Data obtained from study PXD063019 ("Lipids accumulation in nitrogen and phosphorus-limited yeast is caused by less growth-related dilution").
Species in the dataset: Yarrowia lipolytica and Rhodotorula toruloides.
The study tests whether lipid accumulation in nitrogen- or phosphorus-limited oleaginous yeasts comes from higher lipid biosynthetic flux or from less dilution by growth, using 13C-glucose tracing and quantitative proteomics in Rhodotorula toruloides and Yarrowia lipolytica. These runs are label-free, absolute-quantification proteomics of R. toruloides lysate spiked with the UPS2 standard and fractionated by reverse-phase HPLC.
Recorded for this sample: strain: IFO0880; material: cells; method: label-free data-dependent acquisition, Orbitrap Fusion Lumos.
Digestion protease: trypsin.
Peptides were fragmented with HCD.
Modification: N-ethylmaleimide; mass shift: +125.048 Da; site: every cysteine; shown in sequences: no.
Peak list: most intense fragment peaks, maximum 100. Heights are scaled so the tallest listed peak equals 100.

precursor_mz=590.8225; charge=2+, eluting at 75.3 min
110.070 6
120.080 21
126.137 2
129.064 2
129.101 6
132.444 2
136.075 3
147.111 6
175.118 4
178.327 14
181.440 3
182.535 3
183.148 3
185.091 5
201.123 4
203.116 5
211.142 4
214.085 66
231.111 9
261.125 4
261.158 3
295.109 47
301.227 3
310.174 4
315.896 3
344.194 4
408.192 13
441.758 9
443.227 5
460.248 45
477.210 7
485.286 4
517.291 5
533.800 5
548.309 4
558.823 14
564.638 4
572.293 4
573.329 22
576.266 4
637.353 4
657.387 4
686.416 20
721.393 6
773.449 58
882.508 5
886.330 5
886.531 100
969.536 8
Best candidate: FM(ox)LSLLPTSR
How sure: confident, 99%
Molecular formula: C53H89N13O15S; Precursor error: -1.5 ppm; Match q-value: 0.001
Ions assigned: immonium F at 120.080, y1 at 175.118, internal LP-28 at 183.148, internal LS at 201.123, internal LP at 211.142, b2-64 at 231.111, internal M(ox)L at 261.125, b2 at 295.109, b3-64 at 344.194, b3 at 408.192, y4-17 at 443.227, y4 at 460.248, b4-18 at 477.210, y9-64^2 at 485.286, y9^2 at 517.291, precursor-64^2 at 558.823, y5 at 573.329, y6 at 686.416, b6 at 721.393, y7 at 773.449, y8 at 886.531